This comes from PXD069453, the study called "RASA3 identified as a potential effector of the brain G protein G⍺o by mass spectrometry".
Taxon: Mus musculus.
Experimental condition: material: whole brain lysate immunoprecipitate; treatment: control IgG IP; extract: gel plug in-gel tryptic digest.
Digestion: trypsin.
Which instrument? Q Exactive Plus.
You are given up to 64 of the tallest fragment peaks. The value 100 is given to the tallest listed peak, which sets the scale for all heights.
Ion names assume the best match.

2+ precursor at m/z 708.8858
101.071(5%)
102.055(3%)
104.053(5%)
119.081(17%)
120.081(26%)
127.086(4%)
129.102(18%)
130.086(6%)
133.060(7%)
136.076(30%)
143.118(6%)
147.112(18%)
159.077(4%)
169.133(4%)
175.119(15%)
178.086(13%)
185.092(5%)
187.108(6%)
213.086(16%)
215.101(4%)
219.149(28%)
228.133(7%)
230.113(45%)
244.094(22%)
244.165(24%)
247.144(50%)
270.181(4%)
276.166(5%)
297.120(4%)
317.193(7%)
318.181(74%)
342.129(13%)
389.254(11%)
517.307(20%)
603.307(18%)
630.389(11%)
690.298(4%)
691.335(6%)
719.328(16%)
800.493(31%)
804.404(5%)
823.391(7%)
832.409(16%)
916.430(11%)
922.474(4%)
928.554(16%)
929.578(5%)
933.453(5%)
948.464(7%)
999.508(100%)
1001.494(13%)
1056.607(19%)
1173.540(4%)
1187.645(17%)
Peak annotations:
- 101.071: immonium Q
- 104.053: immonium M
- 175.119: y1
- 213.086: b2-17
- 230.113: b2
- 317.193: y3
- 517.307: y5
- 630.389: y6
- 800.493: y8
- 928.554: y9
- 1056.607: y10
- 1187.645: y11
Leading candidate: TQMQQGLISIAAR
Certainty: high, 99%
Mods: none
Precursor mass error: +1.1 ppm
Share of listed intensity explained: 24%
Cleavages seen: 8 of 12
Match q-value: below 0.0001
Protein: Ral GTPase-activating protein subunit alpha-1 (Ralgapa1, Q6GYP7)
Location: 1494-1506
Residues whose order the peaks leave open: T1-Q2, G6-L7, S9-I10